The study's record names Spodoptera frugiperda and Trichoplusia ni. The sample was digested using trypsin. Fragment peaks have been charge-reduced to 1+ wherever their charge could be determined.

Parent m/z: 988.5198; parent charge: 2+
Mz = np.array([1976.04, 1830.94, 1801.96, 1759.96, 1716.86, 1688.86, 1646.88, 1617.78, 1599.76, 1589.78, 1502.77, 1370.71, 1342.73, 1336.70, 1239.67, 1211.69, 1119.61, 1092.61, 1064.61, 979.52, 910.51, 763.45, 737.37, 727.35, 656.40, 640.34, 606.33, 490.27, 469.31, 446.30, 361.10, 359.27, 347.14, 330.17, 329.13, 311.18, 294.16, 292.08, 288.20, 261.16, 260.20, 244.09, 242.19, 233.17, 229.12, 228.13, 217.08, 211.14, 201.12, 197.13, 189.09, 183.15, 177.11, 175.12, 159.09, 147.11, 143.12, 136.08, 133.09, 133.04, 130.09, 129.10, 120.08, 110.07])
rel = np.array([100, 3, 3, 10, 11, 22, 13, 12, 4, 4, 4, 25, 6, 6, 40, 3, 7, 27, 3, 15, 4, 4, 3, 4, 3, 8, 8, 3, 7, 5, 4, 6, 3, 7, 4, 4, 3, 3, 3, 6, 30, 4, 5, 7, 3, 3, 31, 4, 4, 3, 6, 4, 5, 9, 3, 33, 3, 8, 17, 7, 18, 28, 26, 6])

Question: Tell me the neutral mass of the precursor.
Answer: The neutral mass is 1975.025 Da, from (m/z − 1.00728) × 2.

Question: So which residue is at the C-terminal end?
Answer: Lysine [K].

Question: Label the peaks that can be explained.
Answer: 1976.04 is precursor, 1239.67 is b11, 147.11 is y1, 217.08 is b2, 260.20 is y2, 129.10 is y1-H2O, 1092.61 is b10, 120.08 is immonium F, 1370.71 is b12, 1688.86 is a15, 130.09 is y1-NH3, 979.52 is b9, 1646.88 is y14, 1617.78 is b14, 1716.86 is b15, 1759.96 is y15, 606.33 is y5, 640.34 is b6, 330.17 is b3, 233.17 is internal LF-CO, 133.04 is immonium C(cam), 261.16 is internal LF, 1336.70 is y11, 189.09 is a2, 359.27 is y3, 446.30 is y4, 242.19 is y2-H2O, 211.14 is internal LP, 1589.78 is a14, 183.15 is internal LP-CO, 1599.76 is b14-H2O, 329.13 is internal C[Carbamidomethyl]SV-H2O, 311.18 is internal PGR, 490.27 is b9²⁺, 1064.61 is a10, 347.14 is internal C[Carbamidomethyl]SV, 292.08 is internal MC[Carbamidomethyl], 737.37 is y6

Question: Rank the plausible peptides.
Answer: SELPGRPLELFMC[Carbamidomethyl]SVLK - 99%

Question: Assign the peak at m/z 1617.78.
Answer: m/z 1617.78 is identified as b14, representing the first 14 residues (SELPGRPLELFMCS), charge 1+.

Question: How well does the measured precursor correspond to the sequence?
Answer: Error -1.0 ppm vs. calculated m/z 988.5208.

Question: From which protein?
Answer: small monomeric GTPase (LOC118268202, A0A2H1WAN2, Spodoptera frugiperda), residues 161 to 177.